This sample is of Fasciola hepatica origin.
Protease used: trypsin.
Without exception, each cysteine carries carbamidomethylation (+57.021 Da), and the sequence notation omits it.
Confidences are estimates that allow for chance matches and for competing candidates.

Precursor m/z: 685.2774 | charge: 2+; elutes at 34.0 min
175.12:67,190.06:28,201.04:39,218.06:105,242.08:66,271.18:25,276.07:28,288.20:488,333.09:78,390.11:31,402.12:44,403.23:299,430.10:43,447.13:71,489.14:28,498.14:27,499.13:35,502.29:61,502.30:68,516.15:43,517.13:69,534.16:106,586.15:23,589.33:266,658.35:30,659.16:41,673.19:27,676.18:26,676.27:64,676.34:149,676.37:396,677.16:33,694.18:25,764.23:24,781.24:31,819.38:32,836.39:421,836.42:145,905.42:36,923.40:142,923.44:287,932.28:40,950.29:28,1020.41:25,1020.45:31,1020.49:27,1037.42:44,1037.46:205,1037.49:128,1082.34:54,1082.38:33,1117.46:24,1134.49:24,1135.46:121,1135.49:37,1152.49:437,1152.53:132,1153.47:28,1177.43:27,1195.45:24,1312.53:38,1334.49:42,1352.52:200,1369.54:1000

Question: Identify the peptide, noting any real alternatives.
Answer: {"GCDNSCSSVDLR": "99%"}

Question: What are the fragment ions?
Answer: 175.12 [y1], 190.06 [a2], 218.06 [b2], 271.18 [y2-17], 276.07 [internal-CD], 288.20 [y2], 333.09 [b3], 390.11 [internal-CDN], 403.23 [y3], 430.10 [b4-17], 447.13 [b4], 502.30 [y4], 516.15 [b5-18], 517.13 [b5-17], 534.16 [b5], 589.33 [y5], 658.35 [y6-18], 676.18 [b6-18], 676.27 [p-18^2], 676.37 [y6], 677.16 [b6-17], 781.24 [b7], 819.38 [y7-17], 836.39 [y7], 905.42 [y8-18], 923.44 [y8], 950.29 [b9-17], 1020.45 [y9-17], 1037.46 [y9], 1082.34 [b10], 1134.49 [y10-18], 1135.46 [y10-17], 1152.49 [y10], 1177.43 [b11-18], 1195.45 [b11], 1312.53 [y11], 1369.54 [p]